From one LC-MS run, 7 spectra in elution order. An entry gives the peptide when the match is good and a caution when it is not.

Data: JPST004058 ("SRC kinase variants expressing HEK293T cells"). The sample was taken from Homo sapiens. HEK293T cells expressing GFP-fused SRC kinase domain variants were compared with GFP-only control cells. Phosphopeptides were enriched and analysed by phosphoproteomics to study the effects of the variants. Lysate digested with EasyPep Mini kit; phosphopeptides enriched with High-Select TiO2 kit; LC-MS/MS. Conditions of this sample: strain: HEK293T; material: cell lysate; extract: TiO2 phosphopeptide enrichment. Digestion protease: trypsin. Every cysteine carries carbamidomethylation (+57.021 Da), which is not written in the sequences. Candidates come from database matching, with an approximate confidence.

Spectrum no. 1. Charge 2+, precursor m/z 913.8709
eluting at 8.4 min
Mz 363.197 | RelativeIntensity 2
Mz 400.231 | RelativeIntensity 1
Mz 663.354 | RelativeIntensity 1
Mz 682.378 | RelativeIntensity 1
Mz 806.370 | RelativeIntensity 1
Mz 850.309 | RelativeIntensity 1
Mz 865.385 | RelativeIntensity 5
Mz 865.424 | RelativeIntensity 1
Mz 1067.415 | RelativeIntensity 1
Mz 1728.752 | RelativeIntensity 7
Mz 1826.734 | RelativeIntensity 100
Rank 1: KRDS[Phospho]DAGSST[Phospho]PTTSTR 0.15; or KRDSDAGSS[Phospho]T[Phospho]PTTSTR 0.10; or KRDSDAGS[Phospho]ST[Phospho]PTTSTR 0.10; or KRDS[Phospho]DAGSS[Phospho]TPTTSTR 0.05
The peaks do not settle the modification site.
Observed mass: 1825.727 Da
Peak identities under the best match:
ion	m/z
y3	363.197
b3	400.231
b10-H3PO4	1067.415
p	1826.734

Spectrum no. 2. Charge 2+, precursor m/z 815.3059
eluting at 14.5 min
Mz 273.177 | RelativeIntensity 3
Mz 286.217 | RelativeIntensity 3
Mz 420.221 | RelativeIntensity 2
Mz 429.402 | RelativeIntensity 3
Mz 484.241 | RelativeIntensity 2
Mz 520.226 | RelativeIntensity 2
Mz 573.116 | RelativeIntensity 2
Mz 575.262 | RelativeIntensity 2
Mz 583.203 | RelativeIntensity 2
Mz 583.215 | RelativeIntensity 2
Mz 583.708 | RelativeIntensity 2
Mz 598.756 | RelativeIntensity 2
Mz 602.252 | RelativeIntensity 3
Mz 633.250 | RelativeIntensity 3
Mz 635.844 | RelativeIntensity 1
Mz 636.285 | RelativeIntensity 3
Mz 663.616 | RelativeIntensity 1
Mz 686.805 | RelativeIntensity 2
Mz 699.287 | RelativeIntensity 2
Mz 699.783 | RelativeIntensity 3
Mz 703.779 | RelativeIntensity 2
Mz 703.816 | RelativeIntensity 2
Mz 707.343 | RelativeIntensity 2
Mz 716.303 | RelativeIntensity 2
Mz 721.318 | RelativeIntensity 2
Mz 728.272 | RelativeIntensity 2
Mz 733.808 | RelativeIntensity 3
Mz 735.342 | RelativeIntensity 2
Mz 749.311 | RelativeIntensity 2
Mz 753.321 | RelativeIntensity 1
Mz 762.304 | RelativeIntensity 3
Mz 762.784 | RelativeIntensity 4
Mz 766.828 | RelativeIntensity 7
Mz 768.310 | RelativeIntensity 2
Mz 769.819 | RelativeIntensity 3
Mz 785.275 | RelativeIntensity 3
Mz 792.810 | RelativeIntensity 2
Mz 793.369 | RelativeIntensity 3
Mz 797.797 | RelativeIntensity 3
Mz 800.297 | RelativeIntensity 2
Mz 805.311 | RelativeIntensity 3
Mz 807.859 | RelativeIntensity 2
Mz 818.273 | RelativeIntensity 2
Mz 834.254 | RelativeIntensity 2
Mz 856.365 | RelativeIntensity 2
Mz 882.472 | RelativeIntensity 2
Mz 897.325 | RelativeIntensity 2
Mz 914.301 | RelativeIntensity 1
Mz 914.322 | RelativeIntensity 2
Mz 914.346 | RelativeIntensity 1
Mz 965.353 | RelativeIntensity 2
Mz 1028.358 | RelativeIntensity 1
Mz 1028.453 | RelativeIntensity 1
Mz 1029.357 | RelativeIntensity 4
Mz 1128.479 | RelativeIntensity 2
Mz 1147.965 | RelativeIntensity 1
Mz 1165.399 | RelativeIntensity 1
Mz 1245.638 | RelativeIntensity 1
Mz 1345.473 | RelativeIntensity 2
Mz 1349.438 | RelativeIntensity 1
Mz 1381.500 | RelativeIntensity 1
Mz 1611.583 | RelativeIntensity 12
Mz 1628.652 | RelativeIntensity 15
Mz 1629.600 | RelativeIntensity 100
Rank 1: YSDVHNCSY[Phospho]NYK 0.60; or YSDVHNCSYNY[Phospho]K 0.25; or YSDVHNCS[Phospho]YNYK 0.10
The peaks do not settle the modification site.
Source protein: AN1-type zinc finger protein 6 (ZFAND6, Q6FIF0)
Residues: 175-186
Observed mass: 1628.597 Da
Peak identities under the best match:
ion	m/z
y8++	583.215
b5	602.252
b6-NH3	699.287
b6	716.303
y6	914.301
y7	1028.358
y8	1165.399
p	1629.600

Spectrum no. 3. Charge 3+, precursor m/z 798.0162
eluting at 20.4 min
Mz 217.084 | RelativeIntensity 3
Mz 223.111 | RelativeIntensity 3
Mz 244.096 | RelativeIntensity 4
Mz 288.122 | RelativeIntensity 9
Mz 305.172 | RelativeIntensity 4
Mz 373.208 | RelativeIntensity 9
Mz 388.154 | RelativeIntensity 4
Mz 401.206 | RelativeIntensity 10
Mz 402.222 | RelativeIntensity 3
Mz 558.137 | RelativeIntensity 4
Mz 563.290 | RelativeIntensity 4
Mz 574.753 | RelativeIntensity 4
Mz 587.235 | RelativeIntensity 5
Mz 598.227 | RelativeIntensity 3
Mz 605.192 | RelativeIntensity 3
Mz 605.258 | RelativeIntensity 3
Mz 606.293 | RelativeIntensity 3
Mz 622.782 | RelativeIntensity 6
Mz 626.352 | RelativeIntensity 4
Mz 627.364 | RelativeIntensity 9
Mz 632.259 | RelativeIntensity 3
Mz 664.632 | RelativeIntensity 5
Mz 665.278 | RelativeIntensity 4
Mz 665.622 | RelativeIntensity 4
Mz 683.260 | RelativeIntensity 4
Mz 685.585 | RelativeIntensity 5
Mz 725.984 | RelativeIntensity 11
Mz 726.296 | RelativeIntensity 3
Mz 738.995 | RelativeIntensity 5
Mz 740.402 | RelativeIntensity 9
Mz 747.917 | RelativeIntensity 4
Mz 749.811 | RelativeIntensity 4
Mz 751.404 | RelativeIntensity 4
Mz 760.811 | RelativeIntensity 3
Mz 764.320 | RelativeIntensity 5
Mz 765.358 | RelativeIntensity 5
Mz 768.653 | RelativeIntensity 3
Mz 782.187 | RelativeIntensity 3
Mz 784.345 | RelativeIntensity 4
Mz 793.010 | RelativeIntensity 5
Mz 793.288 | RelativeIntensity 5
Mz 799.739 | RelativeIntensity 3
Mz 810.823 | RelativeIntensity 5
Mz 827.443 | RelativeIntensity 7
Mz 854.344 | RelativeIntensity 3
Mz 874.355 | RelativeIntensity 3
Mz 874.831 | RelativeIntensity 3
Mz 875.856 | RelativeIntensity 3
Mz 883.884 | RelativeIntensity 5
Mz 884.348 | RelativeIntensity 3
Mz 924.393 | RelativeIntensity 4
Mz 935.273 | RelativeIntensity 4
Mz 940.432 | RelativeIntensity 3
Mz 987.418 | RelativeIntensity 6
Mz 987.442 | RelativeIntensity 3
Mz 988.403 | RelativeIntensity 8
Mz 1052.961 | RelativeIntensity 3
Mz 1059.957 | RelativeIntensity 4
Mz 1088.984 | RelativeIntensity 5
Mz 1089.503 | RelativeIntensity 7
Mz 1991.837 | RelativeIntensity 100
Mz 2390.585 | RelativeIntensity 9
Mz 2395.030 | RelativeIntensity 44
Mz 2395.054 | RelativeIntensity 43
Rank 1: SEALPEHTPY[Phospho]CEASNPRPEK 0.90
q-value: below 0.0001
Source protein: Centrosomal protein of 170 kDa protein B (CEP170B, Q9Y4F5)
Residues: 131-150
Observed mass: 2391.027 Da
Peak identities:
ion	m/z
b2	217.084
b3	288.122
y5-NH3++	305.172
y3	373.208
b4	401.206
y5	626.352
b11++	683.260
y6	740.402
y12++	764.320
p-H3PO4+++	765.358
y7	827.443
y14-H2O++	874.355
b15-H2O++	874.831
y16-H2O++	987.418
y17++	1052.961
y16	1991.837

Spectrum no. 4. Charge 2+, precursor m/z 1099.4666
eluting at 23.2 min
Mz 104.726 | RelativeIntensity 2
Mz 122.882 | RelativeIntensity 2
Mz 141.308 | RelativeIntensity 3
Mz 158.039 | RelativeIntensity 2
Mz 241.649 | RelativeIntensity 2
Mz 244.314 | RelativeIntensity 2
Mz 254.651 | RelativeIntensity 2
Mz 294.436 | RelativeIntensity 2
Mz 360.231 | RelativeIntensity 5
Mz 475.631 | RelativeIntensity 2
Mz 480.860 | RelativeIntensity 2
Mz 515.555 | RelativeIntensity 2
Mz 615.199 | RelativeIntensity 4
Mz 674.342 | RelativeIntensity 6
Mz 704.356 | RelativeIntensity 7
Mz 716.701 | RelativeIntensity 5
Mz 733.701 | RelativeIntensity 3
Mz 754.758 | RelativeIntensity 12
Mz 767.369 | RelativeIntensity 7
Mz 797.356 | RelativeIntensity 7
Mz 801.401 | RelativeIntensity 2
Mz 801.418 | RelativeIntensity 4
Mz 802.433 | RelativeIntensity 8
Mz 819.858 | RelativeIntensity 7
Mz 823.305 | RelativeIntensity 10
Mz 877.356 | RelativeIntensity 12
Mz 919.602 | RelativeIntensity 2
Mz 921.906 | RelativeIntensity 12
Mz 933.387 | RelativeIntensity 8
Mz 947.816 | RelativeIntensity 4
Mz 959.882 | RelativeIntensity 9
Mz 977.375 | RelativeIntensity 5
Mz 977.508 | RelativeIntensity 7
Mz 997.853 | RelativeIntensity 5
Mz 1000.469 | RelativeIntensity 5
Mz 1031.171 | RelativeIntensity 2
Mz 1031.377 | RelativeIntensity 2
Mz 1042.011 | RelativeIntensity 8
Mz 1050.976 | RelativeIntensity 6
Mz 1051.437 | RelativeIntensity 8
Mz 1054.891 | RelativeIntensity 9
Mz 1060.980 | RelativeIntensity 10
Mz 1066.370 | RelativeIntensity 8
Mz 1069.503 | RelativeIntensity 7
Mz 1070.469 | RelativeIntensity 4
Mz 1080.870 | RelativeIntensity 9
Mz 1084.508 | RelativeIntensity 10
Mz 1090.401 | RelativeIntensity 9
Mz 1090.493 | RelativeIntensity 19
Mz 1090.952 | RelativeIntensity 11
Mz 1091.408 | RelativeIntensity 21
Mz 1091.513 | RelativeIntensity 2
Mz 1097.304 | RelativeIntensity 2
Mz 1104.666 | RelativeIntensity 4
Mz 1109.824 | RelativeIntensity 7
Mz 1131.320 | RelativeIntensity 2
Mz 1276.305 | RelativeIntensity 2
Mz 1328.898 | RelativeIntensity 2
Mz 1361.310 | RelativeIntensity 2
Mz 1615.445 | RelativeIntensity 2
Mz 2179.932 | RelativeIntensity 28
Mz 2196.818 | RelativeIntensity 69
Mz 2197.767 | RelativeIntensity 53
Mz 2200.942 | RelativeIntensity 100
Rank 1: YLT[Phospho]NEREPY[Phospho]APGTEGNVK 0.25; or Y[Phospho]LT[Phospho]NEREPYAPGTEGNVK 0.25; or Y[Phospho]LTNEREPY[Phospho]APGTEGNVK 0.10
The peaks do not settle the modification site.
Observed mass: 2196.919 Da
Peak identities under the best match:
ion	m/z
y3	360.231
y7	704.356
y8	801.418
p-NH3++	1090.952

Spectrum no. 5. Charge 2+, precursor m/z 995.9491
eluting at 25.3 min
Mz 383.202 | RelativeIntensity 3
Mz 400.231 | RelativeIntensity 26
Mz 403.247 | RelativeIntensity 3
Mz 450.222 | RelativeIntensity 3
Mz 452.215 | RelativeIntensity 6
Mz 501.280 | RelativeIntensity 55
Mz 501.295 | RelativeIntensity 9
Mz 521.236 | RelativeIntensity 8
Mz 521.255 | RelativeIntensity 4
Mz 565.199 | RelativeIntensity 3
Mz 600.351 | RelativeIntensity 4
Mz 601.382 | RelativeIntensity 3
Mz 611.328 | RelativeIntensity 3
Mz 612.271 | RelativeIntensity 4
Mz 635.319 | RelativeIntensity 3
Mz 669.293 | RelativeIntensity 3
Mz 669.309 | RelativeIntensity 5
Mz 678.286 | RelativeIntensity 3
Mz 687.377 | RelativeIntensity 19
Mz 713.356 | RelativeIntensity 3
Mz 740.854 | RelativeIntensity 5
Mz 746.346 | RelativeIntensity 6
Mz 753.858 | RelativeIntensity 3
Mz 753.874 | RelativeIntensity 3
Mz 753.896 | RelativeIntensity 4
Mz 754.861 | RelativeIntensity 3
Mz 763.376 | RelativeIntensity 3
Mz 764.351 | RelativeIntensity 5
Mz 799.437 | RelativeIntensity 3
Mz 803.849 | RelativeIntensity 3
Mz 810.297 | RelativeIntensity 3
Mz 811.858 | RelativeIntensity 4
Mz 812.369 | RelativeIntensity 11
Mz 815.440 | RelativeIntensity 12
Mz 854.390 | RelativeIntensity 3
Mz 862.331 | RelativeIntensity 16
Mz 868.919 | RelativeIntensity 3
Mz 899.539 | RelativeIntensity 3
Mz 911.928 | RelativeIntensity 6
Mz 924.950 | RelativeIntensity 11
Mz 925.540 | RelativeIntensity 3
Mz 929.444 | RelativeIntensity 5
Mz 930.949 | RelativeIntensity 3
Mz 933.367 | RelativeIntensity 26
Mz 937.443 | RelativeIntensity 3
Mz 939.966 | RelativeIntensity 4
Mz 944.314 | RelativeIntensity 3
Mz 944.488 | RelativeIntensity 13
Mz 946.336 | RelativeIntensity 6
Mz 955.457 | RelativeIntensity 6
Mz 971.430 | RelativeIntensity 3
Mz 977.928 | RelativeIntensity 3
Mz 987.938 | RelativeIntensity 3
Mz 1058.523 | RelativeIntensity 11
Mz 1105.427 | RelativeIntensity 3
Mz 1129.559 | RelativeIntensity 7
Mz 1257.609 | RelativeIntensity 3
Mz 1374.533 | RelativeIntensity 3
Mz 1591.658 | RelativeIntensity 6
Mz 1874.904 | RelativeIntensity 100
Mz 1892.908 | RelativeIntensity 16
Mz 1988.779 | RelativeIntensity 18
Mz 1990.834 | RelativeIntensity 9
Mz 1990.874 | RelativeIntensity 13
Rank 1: [Gln->pyro-Glu]-QGSITS[Phospho]PQANEQSVTPQR 0.70; or [Gln->pyro-Glu]-QGSIT[Phospho]SPQANEQSVTPQR 0.25
The peaks do not settle the modification site.
Source protein: Serine/arginine repetitive matrix protein 2 (SRRM2, Q9UQ35)
Residues: 852-869
Observed mass: 1989.884 Da
Peak identities under the best match:
ion	m/z
y3-NH3	383.202
y3	400.231
b5-H2O	452.215
y4	501.280
y9-NH3++	521.255
y5	600.351
y6	687.377
b8-H3PO4	764.351
y14++	811.858
y7	815.440
b8	862.331
y16++	911.928
b9	933.367
y8	944.488
y9	1058.523
y10	1129.559
y11	1257.609
b13-NH3	1374.533
b15	1591.658
p	1990.874

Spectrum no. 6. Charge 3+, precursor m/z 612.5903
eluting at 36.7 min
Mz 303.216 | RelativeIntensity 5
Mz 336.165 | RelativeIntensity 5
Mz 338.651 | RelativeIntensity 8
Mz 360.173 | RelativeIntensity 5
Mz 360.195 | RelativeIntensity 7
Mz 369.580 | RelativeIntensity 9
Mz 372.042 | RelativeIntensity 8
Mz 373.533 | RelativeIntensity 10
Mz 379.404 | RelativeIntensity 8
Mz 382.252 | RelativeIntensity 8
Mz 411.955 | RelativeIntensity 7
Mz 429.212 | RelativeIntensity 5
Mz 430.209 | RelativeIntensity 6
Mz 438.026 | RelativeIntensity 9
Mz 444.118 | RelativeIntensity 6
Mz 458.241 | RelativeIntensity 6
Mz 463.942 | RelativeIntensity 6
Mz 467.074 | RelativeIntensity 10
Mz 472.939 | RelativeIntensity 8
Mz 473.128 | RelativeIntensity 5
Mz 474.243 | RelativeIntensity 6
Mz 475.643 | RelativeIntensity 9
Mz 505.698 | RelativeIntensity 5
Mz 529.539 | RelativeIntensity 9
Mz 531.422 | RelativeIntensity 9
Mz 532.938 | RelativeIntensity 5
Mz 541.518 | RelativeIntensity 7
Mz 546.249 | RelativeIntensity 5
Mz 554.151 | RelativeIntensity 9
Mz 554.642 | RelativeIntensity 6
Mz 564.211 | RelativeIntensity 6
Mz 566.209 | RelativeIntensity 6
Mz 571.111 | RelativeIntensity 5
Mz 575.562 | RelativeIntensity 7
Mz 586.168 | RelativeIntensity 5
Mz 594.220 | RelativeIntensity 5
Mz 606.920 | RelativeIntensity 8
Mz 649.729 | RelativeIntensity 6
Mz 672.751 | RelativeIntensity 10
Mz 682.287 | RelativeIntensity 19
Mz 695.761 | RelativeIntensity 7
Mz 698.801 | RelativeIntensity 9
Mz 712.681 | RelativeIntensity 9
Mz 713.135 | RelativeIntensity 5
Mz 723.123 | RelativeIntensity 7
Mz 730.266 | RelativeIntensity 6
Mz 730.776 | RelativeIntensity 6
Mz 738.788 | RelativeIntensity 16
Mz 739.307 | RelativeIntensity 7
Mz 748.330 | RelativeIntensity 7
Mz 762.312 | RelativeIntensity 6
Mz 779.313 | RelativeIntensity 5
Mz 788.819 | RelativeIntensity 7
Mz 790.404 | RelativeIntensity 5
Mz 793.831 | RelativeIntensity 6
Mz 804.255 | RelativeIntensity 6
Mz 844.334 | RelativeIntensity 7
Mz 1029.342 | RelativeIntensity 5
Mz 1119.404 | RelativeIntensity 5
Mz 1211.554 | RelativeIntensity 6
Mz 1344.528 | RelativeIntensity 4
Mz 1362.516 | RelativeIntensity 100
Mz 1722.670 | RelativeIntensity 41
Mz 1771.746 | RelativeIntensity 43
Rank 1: LM[Oxidation]VNPFAY[Phospho]EEY[Phospho]RK 0.90
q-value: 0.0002
Source protein: Nucleolar protein 10 (NOL10, Q9BSC4)
Residues: 414-426
Observed mass: 1834.749 Da
Peak identities:
ion	m/z
y2	303.216
b3	360.195
int NPFA	430.209
int AY[Phospho]E	444.118
int VNPF	458.241
b4	474.243
y3	546.249
p-NH3+++	606.920
y9-H2O++	672.751
y10-NH3++	730.266
y10++	738.788
y11-H2O++	779.313
y6-H2O	1029.342
y9-H2O	1344.528
y9	1362.516
y12	1722.670

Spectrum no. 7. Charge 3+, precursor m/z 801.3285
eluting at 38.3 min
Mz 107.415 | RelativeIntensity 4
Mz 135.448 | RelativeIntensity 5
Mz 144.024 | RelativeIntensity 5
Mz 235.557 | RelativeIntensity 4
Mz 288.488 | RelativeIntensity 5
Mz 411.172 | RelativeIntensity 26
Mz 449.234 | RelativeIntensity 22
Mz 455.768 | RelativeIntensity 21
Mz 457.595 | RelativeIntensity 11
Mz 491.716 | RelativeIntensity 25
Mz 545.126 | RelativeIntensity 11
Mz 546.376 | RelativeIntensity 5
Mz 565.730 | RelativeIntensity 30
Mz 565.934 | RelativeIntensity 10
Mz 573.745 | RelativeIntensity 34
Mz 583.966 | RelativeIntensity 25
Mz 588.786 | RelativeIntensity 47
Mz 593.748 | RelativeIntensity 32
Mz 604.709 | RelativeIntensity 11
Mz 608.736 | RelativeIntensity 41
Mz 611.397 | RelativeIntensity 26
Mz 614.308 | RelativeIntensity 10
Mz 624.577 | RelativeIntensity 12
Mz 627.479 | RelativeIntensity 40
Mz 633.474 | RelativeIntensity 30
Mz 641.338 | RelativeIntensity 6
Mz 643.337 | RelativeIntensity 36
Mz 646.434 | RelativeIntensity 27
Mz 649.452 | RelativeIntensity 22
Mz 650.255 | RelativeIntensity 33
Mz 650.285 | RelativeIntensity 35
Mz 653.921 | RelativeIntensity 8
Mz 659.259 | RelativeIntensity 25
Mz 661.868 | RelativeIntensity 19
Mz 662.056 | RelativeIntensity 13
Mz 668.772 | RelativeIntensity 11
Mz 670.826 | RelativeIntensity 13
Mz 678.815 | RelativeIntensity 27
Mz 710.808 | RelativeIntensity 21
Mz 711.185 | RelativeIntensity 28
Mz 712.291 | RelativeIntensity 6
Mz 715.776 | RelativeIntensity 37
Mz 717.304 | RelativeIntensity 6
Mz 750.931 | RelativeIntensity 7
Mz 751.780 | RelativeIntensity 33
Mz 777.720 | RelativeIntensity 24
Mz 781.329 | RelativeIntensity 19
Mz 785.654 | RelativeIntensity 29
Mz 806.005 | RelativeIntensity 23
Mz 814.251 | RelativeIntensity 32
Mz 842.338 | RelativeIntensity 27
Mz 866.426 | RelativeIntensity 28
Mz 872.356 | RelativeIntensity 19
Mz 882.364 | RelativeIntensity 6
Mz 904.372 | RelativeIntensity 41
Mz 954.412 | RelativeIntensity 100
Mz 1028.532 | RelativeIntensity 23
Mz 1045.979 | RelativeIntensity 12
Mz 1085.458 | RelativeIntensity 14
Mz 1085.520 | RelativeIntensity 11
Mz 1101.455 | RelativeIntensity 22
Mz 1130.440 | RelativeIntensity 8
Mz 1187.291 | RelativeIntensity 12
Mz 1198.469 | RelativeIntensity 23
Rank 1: DHFGLEGDEESTMLEDSVS[Phospho]PK 0.80; or DHFGLEGDEESTMLEDS[Phospho]VSPK 0.10
The peaks do not settle the modification site.
Source protein: Talin-1 (TLN1, Q9Y490)
Residues: 407-427
Observed mass: 2400.964 Da
Peak identities under the best match:
ion	m/z
y10++	593.748
b11++	608.736
y6-H3PO4	614.308
b12-H2O++	650.255
b12++	659.259
y6	712.291
b13-H2O++	715.776
b14++	781.329
y8	954.412
y9	1085.458
b11-H2O	1198.469